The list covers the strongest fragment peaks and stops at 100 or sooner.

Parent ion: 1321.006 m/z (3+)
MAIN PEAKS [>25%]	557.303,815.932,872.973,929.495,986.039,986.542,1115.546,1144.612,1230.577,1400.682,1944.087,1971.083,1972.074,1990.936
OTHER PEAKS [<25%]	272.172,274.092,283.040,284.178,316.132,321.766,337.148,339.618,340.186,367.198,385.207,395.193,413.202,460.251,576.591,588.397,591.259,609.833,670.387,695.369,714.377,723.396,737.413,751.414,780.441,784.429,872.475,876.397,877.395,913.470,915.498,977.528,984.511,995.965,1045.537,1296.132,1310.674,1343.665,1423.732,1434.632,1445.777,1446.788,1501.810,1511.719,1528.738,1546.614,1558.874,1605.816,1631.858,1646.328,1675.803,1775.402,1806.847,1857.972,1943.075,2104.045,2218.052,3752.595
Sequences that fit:
1. (pyro)-QTSIPIEHRVPFLEINIPSMFQGIDMAENLPTSPR, probability 99%
Mods: cyclisation to pyroglutamate on the N-terminus; Molecular formula: C177H278N46O53S2; Calculated mass: 3959.9914 Da; Backbone bonds with an ion: 22 of 34; Neutral mass: 3959.996 Da; Stretches of unproven order: Q1-I4, P5-R9, P11-L13, P18-S19, T32-S33, P34-R35
Annotated peaks:
y2	272.172
internal PSM	316.132
internal PIE	340.186
a4	385.207
b4-18	395.193
b4	413.202
y4	460.251
y5	557.303
internal PSMFQ	591.259
y6	670.387
internal PFLEIN	714.377
b13(2+)	751.414
y7	784.429
b14(2+)	815.932
b15(2+)	872.475
b15(2+) isotope	872.973
y8	913.470
b16(2+)	929.495
b17-17(2+)	977.528
y9	984.511
b17(2+)	986.039
b17(2+) isotope	986.542
y18(2+)	995.965
b9	1045.537
y10	1115.546
b10	1144.612
y11	1230.577
y12	1343.665
y13	1400.682
b25(2+)	1423.732
b13	1501.810
y14-17	1511.719
y14	1528.738
b29(2+)	1646.328
y15	1675.803
y16	1806.847
b16	1857.972
a17	1943.075
a17 isotope	1944.087
b17	1971.083
b17 isotope	1972.074
y18	1990.936
y20	2218.052

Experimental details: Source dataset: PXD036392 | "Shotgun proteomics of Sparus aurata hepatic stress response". Sample source (organism): Sparus aurata. Experimental condition: material: liver; trial: overcrowding; time: 54 days. Enzyme used for proteolysis: trypsin. Which instrument? Q Exactive.